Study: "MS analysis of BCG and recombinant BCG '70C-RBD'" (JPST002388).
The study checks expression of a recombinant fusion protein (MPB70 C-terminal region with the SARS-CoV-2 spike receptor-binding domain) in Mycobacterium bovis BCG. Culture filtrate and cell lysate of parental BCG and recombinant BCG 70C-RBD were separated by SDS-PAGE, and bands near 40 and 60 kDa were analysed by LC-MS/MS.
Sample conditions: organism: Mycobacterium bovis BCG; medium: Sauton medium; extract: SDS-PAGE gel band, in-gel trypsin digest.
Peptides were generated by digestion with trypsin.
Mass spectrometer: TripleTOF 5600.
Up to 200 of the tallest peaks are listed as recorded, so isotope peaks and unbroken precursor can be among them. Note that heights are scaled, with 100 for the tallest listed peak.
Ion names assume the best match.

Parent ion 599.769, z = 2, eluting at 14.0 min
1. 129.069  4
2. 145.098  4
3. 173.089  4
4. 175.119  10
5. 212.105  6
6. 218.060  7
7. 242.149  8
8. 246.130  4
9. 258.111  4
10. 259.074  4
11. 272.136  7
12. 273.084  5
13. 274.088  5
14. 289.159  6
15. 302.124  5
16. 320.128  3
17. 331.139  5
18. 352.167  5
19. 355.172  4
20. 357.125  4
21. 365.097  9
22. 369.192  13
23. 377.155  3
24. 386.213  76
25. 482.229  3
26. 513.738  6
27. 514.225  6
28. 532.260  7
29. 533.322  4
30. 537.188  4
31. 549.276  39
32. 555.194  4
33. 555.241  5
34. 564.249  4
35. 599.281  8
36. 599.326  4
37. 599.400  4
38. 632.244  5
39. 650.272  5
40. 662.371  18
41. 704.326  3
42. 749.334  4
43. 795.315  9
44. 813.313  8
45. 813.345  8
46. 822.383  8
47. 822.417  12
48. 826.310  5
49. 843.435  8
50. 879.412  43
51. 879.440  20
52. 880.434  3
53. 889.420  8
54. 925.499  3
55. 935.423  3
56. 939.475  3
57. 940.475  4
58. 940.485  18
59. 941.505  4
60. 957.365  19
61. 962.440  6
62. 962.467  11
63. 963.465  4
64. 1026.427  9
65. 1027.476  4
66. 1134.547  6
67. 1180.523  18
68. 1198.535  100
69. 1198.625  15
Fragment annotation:
  175.12 y1
  289.16 y2
  386.21 y3
  549.28 y4
  662.37 y5
  822.38 y6
  879.41 y7
  1026.43 y8
  513.74 y8^2+
  564.25 y9^2+
  173.09 b2
  320.13 b3
  377.16 b4
  537.19 b5
  650.27 b6
  813.31 b7
  272.14 y2-17
  369.19 y3-17
  532.26 y4-17
  962.44 y8-64
  555.24 y9-18^2+
  302.12 b3-18
  632.24 b6-18
  749.33 b7-64
  795.32 b7-18
  145.10 a2
  1198.54 precursor
  212.11 PN internal
  218.06 GC[Carbamidomethyl] internal
  331.14 GC[Carbamidomethyl]L internal
  365.10 M[Oxidation]GC[Carbamidomethyl] internal
Peptide: ATM[Oxidation]GC[Carbamidomethyl]LYPNR - 99%
Modified residues: oxidation on M3 and carbamidomethylation on C5
Calculated monoisotopic mass: 1197.5271 Da
Intensity explained: 63%
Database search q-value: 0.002
Neutral mass: 1197.523 Da
Cleavage: one end was not made by the enzyme